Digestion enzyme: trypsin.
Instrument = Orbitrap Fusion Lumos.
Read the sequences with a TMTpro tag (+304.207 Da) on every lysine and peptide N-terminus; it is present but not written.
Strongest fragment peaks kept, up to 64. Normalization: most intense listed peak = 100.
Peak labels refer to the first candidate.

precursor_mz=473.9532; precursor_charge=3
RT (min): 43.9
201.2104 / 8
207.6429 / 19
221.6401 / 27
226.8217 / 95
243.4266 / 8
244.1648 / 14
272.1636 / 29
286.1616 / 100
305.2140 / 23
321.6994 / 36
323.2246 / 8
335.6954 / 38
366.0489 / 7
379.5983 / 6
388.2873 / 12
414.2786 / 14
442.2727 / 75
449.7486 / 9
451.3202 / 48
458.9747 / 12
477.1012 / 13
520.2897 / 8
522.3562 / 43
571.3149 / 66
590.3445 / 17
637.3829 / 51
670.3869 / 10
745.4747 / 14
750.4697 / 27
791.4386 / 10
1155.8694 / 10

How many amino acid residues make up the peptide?
7 residues.

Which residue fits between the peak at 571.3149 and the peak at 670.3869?
The difference is 99.0720, which corresponds to valine (V), residue mass 99.0684.

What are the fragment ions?
221.64 → b_1++
286.16 → b_2++
305.21 → tag ion
335.70 → b_3++
414.28 → a_1+
442.27 → b_1+
449.75 → b_5++
451.32 → y_1+
522.36 → y_2+
571.31 → b_2+
637.38 → y_3+
670.39 → b_3+
750.47 → y_4+

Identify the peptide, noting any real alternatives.
HEVLN(deam)AK [99%]

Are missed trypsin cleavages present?
Missed sites: 0.

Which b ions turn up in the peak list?
b1, b2, b3 and b5.

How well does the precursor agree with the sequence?
Theoretical m/z = 473.9532, thus error = -0.1 ppm.